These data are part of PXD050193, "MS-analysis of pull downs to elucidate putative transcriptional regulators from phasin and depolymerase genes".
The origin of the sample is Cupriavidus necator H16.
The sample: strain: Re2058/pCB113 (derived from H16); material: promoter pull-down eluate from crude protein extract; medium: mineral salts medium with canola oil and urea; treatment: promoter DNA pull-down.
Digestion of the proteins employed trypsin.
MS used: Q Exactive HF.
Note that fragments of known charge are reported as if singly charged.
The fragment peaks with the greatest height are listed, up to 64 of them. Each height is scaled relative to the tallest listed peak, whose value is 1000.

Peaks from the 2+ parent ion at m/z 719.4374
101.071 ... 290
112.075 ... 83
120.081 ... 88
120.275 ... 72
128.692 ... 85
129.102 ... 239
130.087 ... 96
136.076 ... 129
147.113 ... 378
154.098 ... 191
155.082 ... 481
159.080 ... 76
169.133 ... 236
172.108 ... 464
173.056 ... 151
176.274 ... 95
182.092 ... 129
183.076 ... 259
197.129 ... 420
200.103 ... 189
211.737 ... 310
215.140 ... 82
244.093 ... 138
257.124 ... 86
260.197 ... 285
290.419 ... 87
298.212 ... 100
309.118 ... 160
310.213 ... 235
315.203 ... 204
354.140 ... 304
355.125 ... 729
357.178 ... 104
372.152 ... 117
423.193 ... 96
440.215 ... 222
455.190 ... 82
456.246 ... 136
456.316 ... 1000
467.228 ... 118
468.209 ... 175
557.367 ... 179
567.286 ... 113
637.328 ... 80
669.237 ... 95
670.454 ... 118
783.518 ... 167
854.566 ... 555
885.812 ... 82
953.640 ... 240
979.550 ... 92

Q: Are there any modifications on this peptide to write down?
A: No reportable modification.

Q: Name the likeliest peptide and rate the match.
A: QAGDLVALLTPVIK
ID confidence: 0.99

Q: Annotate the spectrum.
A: {"y4": 456.316, "b4-NH3": 355.125, "y8": 854.566, "a2": 172.108, "PV internal": 197.129, "y1": 147.113, "b4-H2O": 354.140, "a1": 101.071, "y2": 260.197, "b2-NH3": 183.076, "y9": 953.640, "y1-H2O": 129.102, "PV-CO internal": 169.133, "PVI internal": 310.213, "b2": 200.103, "y5": 557.367, "b5-NH3": 468.209, "GD internal": 173.056, "AGD internal": 244.093, "b2-H2O": 182.092, "y6": 670.454, "b5-H2O": 467.228, "b4": 372.152, "b6-NH3": 567.286, "AGDL internal": 357.178, "ALL internal": 298.212, "y1-NH3": 130.087, "b3": 257.124, "LT internal": 215.140, "b7-H2O": 637.328}